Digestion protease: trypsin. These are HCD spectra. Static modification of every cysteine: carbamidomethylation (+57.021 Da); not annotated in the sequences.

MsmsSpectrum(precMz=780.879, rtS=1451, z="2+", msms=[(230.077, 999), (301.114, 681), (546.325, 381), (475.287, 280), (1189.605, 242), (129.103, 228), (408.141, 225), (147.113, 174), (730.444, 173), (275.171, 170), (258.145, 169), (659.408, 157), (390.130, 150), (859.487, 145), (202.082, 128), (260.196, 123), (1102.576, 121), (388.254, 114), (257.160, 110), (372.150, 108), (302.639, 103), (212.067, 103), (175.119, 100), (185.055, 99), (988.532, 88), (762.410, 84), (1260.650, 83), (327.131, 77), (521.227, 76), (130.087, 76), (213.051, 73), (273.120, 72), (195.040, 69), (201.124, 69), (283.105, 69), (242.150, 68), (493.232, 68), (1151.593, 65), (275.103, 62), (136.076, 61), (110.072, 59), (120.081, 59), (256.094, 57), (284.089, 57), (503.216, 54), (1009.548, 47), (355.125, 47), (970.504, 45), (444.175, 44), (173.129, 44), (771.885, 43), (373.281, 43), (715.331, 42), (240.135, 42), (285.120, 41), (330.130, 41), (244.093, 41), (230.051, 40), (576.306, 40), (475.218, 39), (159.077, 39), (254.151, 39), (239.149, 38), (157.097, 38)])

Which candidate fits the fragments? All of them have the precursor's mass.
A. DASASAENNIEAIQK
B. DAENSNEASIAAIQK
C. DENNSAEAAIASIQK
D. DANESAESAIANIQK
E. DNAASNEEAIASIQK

DNAASNEEAIASIQK, choice E. The counts of b and y ions that match are 4 for A, 4 for B, 7 for C, 5 for D and 15 for E.

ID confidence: 0.99
Peak labels: 129.103 [y1-H2O] | 130.087 [y1-NH3] | 147.113 [y1] | 159.077 [internal AS] | 173.129 [internal SI-CO] | 201.124 [internal SI] | 202.082 [a2] | 212.067 [b2-H2O] | 213.051 [b2-NH3] | 230.077 [b2] | 242.150 [internal IQ] | 244.093 [internal NE] | 257.160 [y2-H2O] | 258.145 [y2-NH3] | 273.120 [a3] | 275.171 [y2] | 283.105 [b3-H2O] | 284.089 [b3-NH3] | 301.114 [b3] | 330.130 [internal EEA] | 355.125 [b4-NH3] | 372.150 [b4] | 388.254 [y3] | 444.175 [internal NEEA] | 475.287 [y4] | 546.325 [y5] | 659.408 [y6] | 730.444 [y7] | 859.487 [y8] | 988.532 [y9] | 1102.576 [y10] | 1189.605 [y11] | 1260.650 [y12]